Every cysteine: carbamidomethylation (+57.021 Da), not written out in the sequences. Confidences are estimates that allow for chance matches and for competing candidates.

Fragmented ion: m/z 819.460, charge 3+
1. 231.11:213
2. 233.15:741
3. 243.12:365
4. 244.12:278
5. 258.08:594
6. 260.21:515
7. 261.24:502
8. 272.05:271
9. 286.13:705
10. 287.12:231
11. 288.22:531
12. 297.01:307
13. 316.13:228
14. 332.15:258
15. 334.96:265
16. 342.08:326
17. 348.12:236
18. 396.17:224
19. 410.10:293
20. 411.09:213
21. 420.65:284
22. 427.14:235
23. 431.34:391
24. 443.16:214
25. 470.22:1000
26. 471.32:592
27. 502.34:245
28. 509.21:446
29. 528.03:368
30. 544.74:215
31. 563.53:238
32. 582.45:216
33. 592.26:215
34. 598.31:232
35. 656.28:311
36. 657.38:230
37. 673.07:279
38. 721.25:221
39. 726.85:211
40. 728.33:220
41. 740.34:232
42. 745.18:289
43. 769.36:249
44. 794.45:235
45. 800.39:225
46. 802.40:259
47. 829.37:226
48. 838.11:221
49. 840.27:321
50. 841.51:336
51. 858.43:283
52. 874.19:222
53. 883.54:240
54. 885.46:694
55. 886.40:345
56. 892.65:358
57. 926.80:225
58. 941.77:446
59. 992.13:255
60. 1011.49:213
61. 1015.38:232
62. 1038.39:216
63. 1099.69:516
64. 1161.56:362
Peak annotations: 260.21 is y2 +LK, 470.22 is y4 +PL, 598.31 is y5 +Q, 885.46 is y8 +GTE, 1161.56 is y10 +FE, 286.13 is b2 +VW, 794.45 is b7, 258.08 is a2, 886.40 is y8 M+1
Proposed sequence: VWPAQLVFIAIGFEGTEQPLLK
Est. probability: 0.90
Modified residues: none; Explained intensity: 22%; Protein match: Glutamate synthase [NADPH] small chain (gltB, O34399); Location: 409-430; Taxon: Bacillus subtilis; Precursor neutral mass: 2455.358 Da; Order taken from the database: V1-W2, P3-V7, F8-G12, F13-E14, G15-E17, P19-L20, L21-K22

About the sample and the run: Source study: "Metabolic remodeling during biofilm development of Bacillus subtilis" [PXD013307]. The sample was taken from Bacillus subtilis subsp. subtilis NCIB 3610 = ATCC 6051 = DSM 10. The sample: strain: NCIB 3610; material: pellicle biofilm cells; time: 28 h. The proteins were cleaved with trypsin. Tandem mass spectra were obtained by HCD. Expect fragment mass errors of up to 0.5 m/z.